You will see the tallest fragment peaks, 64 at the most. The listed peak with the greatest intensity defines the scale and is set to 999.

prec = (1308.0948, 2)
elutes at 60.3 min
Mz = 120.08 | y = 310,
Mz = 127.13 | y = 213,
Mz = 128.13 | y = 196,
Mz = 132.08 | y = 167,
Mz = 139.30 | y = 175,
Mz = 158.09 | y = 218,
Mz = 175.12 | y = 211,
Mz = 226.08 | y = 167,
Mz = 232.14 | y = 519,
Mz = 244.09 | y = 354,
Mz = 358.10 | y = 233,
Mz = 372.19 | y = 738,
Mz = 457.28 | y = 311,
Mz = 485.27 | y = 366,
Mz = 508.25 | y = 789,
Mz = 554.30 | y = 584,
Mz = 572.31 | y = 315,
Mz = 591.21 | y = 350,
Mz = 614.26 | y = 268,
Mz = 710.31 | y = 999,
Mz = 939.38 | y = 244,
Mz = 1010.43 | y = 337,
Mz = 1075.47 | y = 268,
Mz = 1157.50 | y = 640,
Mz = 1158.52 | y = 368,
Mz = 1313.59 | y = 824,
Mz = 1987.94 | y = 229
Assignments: 175.12 -> y1 +R; 232.14 -> y2 +G; 508.25 -> y4 +FE; 710.31 -> y6 +SD; 939.38 -> y8 +ND; 1010.43 -> y9 +A; 1157.50 -> y10 +F; 1313.59 -> y12 +GV; 372.19 -> b3 +Q(-17.03)FL; 485.27 -> b4 +I; 572.31 -> b5 +S; 1075.47 -> b9; 158.09 -> y1-NH3; 554.30 -> b5-H2O; 457.28 -> a4; 226.08 -> EN-H2O internal; 244.09 -> EN internal; 120.08 -> imm(F)
Possible identities:
#1 Q(-17.03)FLISMENEQVGVFANDSDFEGR (0.65)
#2 QFLISMENEQ(-17.03)VGVFANDSDFEGR (0.05)
#3 other (0.30)
Neutral mass: 2614.175 Da

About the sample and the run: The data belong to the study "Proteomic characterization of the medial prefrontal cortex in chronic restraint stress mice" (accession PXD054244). organism=Mus musculus. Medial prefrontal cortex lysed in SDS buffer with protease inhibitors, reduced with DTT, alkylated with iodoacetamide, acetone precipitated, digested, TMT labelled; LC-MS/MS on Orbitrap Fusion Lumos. The protease used was trypsin. Spectra were acquired on Orbitrap Fusion Lumos.